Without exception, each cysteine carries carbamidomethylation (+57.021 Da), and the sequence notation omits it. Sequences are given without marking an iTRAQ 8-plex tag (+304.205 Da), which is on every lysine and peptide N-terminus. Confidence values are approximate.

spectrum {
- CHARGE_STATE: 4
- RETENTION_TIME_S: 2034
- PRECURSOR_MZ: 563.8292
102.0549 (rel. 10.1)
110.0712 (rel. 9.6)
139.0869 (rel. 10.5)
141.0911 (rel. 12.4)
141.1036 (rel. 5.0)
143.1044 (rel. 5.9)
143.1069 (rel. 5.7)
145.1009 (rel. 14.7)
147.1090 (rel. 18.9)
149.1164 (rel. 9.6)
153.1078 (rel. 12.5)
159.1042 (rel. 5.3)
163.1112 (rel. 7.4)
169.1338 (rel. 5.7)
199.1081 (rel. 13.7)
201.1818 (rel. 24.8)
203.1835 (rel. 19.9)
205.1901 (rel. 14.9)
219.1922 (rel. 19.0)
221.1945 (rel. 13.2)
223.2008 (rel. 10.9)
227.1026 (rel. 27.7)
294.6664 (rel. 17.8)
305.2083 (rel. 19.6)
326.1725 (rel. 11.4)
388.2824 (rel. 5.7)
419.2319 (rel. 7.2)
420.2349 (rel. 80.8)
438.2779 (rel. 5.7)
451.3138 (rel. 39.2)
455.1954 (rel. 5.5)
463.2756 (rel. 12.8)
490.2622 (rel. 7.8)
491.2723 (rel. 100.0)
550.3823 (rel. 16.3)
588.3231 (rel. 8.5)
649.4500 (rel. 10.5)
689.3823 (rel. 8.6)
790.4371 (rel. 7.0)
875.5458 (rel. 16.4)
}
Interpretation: DAPPMEKPEVVK
Confidence: 99%
Monoisotopic mass: 2251.3014 Da | Precursor error: -6.1 ppm | Intensity explained: 58% | Bond coverage: 7 of 11 | Species: Capra hircus | Order taken from the database: P4-K7, P8-E9
Assigned peaks:
  102.0549 immonium E
  199.1081 int PE-28
  227.1026 int PE
  305.2083 cleaved tag
  420.2349 b1
  438.2779 y5^2+
  451.3138 y1
  455.1954 int PPME
  463.2756 a2
  491.2723 b2
  550.3823 y2
  588.3231 b3
  649.4500 y3
  689.3823 b7^2+
  790.4371 int PMEK
  875.5458 y5

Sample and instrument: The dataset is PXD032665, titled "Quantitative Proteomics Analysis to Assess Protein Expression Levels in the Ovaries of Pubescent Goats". In terms of species, the sample is from Capra hircus. Recorded for this sample: strain: Anhui white goat; material: ovary; itraq mix: prepubertal and pubertal ovaries. The proteins had been digested by trypsin. The mass spectrometer used for acquisition was Q Exactive HF.